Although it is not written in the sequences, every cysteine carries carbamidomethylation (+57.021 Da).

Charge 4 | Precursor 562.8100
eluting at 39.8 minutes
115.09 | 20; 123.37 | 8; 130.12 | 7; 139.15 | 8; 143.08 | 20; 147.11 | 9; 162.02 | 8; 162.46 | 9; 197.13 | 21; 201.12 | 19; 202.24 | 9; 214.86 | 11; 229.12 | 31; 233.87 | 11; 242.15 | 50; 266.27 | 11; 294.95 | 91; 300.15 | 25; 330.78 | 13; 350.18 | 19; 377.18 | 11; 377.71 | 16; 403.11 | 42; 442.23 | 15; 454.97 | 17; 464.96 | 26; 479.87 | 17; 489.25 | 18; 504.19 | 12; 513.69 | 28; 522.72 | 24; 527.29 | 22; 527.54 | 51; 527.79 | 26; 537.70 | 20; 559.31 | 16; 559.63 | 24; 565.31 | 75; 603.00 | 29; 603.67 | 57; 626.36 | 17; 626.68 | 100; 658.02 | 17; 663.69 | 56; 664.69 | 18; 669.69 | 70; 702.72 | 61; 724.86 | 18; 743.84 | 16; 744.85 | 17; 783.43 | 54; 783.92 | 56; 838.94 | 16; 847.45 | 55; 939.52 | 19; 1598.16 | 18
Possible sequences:
* AAVEALQSQ[+0.9840]ALHATSQQPLRK [very weak, 30%]
* AAVEALQSQALHATSQ[+0.9840]QPLRK [very weak, 30%]
* AAVEALQSQALHATSQQ[+0.9840]PLRK [very weak, 25%]
The fragments leave the site open.
Species: Homo sapiens
Labelled peaks (first sequence): a2 115.09 | b2 143.08 | y1 147.11 | b3 242.15 | int(AVE) 300.15 | b5 442.23 | y15^3 565.31 | y16^3 603.00 | y17^3 626.68 | y18^3 669.69 | y19^3 702.72 | y14^2 783.43 | y15-17^2 838.94 | y15^2 847.45 | y17^2 939.52

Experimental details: Biological source: Homo sapiens. Proteins were digested with trypsin. Fragmentation: HCD.